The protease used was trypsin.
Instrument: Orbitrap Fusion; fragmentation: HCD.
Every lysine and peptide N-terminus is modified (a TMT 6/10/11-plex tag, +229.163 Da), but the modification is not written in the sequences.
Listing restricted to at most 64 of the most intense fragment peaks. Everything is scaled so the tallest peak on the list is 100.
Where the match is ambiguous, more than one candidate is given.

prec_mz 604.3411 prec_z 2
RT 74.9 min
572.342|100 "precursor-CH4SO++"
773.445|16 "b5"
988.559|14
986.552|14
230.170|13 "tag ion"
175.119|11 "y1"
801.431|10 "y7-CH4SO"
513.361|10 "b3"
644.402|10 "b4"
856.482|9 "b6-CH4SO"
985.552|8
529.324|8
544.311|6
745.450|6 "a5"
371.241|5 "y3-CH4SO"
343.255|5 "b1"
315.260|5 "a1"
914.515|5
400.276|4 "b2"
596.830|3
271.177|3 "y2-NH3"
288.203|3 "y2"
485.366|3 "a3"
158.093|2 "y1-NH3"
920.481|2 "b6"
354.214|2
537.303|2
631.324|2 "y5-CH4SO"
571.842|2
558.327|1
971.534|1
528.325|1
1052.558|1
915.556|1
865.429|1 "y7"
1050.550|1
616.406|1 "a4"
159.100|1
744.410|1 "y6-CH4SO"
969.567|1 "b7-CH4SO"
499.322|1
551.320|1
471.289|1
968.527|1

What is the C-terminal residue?
That is arginine (R).

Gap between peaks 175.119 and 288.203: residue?
Gap 113.084: leucine or isoleucine (L/I), residue mass 113.084.

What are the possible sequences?
- LGLMEM[Oxidation]IR | very strong, 99%